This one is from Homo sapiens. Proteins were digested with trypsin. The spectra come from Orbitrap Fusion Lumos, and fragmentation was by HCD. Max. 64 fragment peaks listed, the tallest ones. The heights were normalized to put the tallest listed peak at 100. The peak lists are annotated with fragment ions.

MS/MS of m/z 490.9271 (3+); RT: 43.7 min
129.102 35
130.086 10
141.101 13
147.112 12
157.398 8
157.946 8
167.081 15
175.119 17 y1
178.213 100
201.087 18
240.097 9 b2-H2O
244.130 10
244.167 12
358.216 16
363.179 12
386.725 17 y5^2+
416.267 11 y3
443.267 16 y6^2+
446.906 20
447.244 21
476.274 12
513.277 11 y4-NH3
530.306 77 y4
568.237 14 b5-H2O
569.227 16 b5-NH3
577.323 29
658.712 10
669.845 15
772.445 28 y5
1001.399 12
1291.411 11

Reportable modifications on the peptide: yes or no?
Modified: yes (a diglycine remnant of ubiquitin on K7).

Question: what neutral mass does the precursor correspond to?
The neutral mass is 1469.759 Da, from (m/z − 1.00728) × 3.

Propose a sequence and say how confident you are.
QEAEQLK(gg)NQIR
Probability correct: 99%
Next best: -